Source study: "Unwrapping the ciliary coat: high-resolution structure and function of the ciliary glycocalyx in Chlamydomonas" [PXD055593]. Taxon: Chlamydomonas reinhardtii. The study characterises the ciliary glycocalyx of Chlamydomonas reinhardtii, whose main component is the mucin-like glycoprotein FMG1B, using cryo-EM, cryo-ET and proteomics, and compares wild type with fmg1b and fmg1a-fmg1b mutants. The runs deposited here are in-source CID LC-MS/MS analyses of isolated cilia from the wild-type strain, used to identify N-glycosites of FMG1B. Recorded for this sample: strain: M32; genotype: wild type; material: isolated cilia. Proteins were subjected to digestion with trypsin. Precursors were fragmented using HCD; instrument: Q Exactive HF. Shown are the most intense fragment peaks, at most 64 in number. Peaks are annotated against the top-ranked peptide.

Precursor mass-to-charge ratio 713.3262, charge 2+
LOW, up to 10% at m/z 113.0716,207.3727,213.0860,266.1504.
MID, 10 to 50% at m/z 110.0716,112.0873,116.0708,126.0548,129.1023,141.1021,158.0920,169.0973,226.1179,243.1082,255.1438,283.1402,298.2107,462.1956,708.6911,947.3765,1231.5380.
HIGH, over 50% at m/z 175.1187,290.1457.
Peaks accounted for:
- 175.12: y1+ +R
- 290.15: y2+ +D
- 462.20: y4+ +GD
- 947.38: y11+
- 1231.54: y15+
- 266.15: b3+ +PPA
- 158.09: y1-NH3+
- 141.10: internal PA-CO
- 169.10: internal PA
- 226.12: internal PAG
- 243.11: internal GGGA
- 283.14: internal PAGG
- 112.09: imm R-NH3
Top hit: PPAGGVGGGAAGDGDDR, 0.90
Modifications: none
Monoisotopic mass: 1424.6280 Da
Mass error: +6.9 ppm
Cleavages seen: 6 of 16
Protein match: PAS domain-containing protein (CHLRE_08g362100v5, A0A2K3DGM5)
Taxon: Chlamydomonas reinhardtii
Specificity: one end was not made by the enzyme
Order taken from the database: G4-V6, G7-D13, G14-D15